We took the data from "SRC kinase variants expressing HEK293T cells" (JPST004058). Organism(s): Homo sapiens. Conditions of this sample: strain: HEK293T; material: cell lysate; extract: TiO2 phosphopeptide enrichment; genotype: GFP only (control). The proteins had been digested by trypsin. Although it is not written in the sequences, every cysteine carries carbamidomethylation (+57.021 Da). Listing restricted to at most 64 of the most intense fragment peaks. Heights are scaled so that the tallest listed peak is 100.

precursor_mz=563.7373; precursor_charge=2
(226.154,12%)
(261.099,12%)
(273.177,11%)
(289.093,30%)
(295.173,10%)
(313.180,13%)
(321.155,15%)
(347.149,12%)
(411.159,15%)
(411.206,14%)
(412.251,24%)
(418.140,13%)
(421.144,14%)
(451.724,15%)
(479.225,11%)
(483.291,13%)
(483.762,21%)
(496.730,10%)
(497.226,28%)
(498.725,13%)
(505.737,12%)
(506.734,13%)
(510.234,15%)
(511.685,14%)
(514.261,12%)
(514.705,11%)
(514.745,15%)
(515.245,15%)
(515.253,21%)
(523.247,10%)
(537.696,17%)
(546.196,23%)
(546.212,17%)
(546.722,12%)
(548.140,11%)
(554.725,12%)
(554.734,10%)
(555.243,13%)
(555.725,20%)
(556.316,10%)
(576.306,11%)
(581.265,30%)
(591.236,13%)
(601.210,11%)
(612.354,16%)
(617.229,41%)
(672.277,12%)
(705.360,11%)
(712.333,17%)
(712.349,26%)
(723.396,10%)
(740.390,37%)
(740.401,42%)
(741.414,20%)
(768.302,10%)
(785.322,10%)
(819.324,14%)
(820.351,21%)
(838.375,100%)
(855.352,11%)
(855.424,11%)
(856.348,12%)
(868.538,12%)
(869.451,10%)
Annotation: 411.16 y3 +S(ph)PK; 510.23 y4 +V; 581.27 y5 +A; 838.38 y7 +EQ; 289.09 b2 +CQ; 418.14 b3 +E; 546.20 b4 +Q; 617.23 b5 +A; 226.15 y2-H2O; 313.18 y3-H3PO4; 412.25 y4-H3PO4; 483.29 y5-H3PO4; 740.39 y7-H3PO4; 820.35 y7-H2O; 785.32 b7-H3PO4; 261.10 a2; 514.75 precursor-H3PO4 2+; 554.73 precursor-H2O 2+; 515.25 precursor-H3PO4 2+ 13C
Possible identities:
- CQEQAVS(ph)PK, probability 99%
Mods: phosphorylation on S7; Theoretical neutral mass: 1125.4526 Da; Matched intensity: 41%; Source protein: RAB6-interacting golgin (GORAB, Q5T7V8); Observed mass: 1125.460 Da; Order taken from the database: C1-Q2, S7-K9